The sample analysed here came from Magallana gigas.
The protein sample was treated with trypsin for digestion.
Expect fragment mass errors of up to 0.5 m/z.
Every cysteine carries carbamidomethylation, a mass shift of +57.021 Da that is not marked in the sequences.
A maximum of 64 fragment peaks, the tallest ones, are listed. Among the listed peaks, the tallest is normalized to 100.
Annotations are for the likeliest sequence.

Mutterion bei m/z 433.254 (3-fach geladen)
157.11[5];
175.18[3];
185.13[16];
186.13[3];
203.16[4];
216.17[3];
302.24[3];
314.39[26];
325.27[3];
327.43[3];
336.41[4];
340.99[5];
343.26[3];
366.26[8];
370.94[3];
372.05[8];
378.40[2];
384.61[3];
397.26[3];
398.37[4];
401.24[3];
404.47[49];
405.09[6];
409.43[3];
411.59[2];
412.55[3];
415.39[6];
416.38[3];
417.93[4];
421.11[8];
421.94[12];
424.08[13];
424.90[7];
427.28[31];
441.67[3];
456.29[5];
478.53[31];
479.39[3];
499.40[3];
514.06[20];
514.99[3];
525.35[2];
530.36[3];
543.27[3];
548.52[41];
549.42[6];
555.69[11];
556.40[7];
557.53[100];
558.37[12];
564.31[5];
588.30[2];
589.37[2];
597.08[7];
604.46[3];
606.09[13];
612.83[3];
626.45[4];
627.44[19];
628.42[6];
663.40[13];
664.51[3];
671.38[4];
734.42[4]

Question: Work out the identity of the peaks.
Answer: 530.36 = y5 | 627.44 = y6 | 314.39 = y6 2+ | 421.94 = y8 2+ | 478.53 = y9 2+ | 514.06 = y10 2+ | 557.53 = y11 2+ | 372.05 = y11 3+ | 606.09 = y12 2+ | 404.47 = y12 3+ | 185.13 = b2 | 456.29 = b5 | 543.27 = b6 | 671.38 = b7 | 548.52 = y11-H2O 2+ | 157.11 = a2 | 427.28 = prec-H2O 3+ | 628.42 = y6 M+1

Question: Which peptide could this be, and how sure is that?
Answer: SPSAISKPVANVK
Match confidence: very strong

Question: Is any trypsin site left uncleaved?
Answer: None.

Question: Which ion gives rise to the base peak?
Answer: Ion y11 2+ is the peak at m/z 557.53: the last 11 residues (SAISKPVANVK), charge 2+.

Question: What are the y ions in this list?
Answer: y5, y6, y8, y9, y10, y11 and y12.

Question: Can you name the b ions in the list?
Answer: b2, b5, b6 and b7.